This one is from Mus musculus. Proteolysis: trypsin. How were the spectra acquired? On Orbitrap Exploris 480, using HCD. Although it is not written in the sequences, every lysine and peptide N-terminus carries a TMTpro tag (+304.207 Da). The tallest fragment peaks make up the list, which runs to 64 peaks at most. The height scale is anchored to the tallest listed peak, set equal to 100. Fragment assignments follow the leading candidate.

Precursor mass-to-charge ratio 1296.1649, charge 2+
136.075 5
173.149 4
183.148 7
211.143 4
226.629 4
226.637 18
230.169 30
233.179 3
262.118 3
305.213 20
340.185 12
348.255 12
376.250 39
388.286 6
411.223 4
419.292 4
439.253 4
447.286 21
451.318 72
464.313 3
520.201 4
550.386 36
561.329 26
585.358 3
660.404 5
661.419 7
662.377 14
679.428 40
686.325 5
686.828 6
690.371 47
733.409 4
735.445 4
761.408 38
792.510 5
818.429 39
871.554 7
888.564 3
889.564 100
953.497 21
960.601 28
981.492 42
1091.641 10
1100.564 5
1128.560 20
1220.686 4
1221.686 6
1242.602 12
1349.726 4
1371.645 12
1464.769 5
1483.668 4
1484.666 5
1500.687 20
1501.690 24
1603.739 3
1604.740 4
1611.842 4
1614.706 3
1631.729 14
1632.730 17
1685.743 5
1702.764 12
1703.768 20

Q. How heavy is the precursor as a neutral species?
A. The calculation (m/z − 1.00728) × 2 returns 2590.315 Da.

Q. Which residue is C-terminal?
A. Residue: lysine (K).

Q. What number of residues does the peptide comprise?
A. Peptide length = 18 residues.

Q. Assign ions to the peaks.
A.
ion	m/z
y1 +K	451.32
y2 +V	550.39
y3 +E	679.43
y4 +I	792.51
y5 +P	889.56
y6 +A	960.60
y7 +M	1091.64
y8 +E	1220.69
y9 +E	1349.73
b1 +A	376.25
b2 +A	447.29
b3 +N	561.33
b4 +E	690.37
b5 +A	761.41
b6 +G	818.43
b7 +Y	981.49
b8 +F	1128.56
b9 +N	1242.60
b10 +E	1371.65
b11 +E	1500.69
b12 +M	1631.73
b13 +A	1702.76
y3-H2O	661.42
y5-H2O	871.55
b11-NH3	1483.67
b12-NH3	1614.71
b13-NH3	1685.74
a1	348.26
a2	419.29
a4	662.38
a5	733.41
a7	953.50
a8	1100.56
a12	1603.74
int PI-CO	183.15
int PI	211.14
int FN	262.12
int PIE	340.19
int APIE	411.22
int PIEV	439.25
int FNEE	520.20
immonium Y	136.08
intact tag	305.21
y8 isotope	1221.69
b11-NH3 isotope	1484.67
b11 isotope	1501.69
a12 isotope	1604.74
b12 isotope	1632.73
b13 isotope	1703.77

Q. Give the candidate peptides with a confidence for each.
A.
1. AANEAGYFNEEMAPIEVK: 0.99